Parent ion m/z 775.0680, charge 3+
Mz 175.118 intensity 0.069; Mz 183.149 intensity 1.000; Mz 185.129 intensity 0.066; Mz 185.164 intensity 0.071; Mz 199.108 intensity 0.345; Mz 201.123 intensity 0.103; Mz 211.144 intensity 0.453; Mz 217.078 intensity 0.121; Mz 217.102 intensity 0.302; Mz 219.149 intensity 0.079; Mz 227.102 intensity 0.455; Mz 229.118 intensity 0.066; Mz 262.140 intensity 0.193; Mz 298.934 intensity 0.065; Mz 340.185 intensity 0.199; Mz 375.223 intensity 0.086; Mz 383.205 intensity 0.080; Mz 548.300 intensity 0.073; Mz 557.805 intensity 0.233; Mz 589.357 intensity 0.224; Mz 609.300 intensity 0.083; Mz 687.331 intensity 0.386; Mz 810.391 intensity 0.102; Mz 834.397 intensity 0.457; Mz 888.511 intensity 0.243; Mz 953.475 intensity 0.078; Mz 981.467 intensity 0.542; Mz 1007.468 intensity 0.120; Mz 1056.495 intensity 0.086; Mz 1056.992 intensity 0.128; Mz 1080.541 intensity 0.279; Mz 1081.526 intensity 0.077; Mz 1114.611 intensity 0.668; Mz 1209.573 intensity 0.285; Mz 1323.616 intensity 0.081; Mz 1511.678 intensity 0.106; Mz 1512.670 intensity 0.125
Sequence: KLDTNDFFVEPEIWTLLDK
How sure: high, 99%
Modifications: none | Chemical formula: C109H163N23O33 | Theoretical neutral mass: 2322.1784 Da | Intensity explained: 60% | Bonds covered: 9 of 18 | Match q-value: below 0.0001 | Protein match: Sucrose phosphorylase (gtfA, P10249) | Position in protein: 201-219 | Residues whose order the peaks leave open: K1-D6, P11-E12, I13-W14, T15-L16, D18-K19
Identified fragments: 262.140 y2 +DK, 375.223 y3 +L, 589.357 y5 +TL, 888.511 y7 +IW, 1114.611 y9 +PE, 557.805 y9++, 687.331 b6, 834.397 b7 +F, 981.467 b8 +F, 1080.541 b9 +V, 1209.573 b10 +E, 340.185 b3-NH3, 953.475 a8, 199.108 int EP-CO, 201.123 int LD-CO, 227.102 int EP, 229.118 int LD

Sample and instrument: Sample from Streptococcus mutans serotype C. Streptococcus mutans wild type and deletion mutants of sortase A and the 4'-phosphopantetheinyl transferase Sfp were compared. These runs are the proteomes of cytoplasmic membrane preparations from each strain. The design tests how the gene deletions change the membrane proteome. Sample details: material: cytoplasmic membrane; medium: Terleckyj defined medium; genotype: srtA deletion. The digestion used trypsin. Spectra were acquired on Q Exactive HF.